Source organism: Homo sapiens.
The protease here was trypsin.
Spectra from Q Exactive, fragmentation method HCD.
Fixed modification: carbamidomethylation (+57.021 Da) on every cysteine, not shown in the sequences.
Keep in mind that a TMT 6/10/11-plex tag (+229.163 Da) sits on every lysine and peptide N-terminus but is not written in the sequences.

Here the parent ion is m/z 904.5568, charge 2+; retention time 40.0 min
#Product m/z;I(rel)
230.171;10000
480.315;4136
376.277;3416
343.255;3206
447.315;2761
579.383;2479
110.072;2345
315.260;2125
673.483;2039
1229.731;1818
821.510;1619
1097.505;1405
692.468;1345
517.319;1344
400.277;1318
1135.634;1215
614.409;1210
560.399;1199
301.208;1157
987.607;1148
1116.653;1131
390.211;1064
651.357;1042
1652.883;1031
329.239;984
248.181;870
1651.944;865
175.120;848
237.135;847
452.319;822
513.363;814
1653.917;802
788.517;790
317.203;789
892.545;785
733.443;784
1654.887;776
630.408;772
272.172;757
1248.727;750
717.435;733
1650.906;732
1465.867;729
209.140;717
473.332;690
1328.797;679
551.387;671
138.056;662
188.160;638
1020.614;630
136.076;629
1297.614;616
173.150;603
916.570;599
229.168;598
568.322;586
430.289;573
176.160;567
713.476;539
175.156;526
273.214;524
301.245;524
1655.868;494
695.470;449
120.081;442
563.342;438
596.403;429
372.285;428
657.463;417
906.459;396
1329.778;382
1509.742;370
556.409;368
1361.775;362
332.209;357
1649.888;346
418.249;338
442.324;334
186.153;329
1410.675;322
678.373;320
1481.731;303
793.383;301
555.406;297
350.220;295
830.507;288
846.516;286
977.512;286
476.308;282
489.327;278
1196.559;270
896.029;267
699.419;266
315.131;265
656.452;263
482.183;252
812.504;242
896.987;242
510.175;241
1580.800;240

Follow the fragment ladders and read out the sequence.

The neutral mass is 1807.099 Da for the 2+ precursor at m/z 904.5568.

Start at 19.018 (water plus a proton) and follow the y series from the C-terminus:
y1 376.277: +357.259 = K(+229.16)
y2 447.315: +71.038 = A
y3 560.399: +113.084 = L/I
y4 673.483: +113.084 = L/I
y5 788.517: +115.034 = D
y6 916.570: +128.053 = Q
y7 987.607: +71.037 = A
y8 1116.653: +129.046 = E
y9 1229.731: +113.078 = L/I
y10 1328.797: +99.066 = V
y11 1465.867: +137.070 = H
Remainder from the last y ion to MH+: 342.24 = L/I with the terminal +229.16

Start at 1.007 (a proton) and follow the b series from the N-terminus:
b1 343.255: +342.248 = L/I with the terminal +229.16
b2 480.315: +137.060 = H
b3 579.383: +99.068 = V
b4 692.468: +113.085 = L/I
b5 821.510: +129.042 = E
b6 892.545: +71.035 = A
b7 1020.614: +128.069 = Q
b8 1135.634: +115.020 = D
b9 1248.727: +113.093 = L/I
From the last b ion to the whole peptide (MH+ - H2O): 541.37 = unidentified residues

Spectrum assigned to IHVLEAQDLIAK (calc. 1807.097 Da). The mass differences alone cannot distinguish L from I.

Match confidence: 0.99
Peak identities:
110.07,immonium H
209.14,internal-HV-CO
230.17,whole tag
237.14,internal-HV
315.13,internal-AQD
315.26,a1
343.26,b1
350.22,internal-HVL
376.28,y1
430.29,y2-NH3
447.32,y2
452.32,a2
480.32,b2
551.39,a3
560.40,y3
568.32,b8^2
579.38,b3
656.45,y4-NH3
673.48,y4
692.47,b4
788.52,y5
821.51,b5
892.55,b6
916.57,y6
987.61,y7
1020.61,b7
1116.65,y8
1135.63,b8
1229.73,y9
1248.73,b9
1328.80,y10
1465.87,y11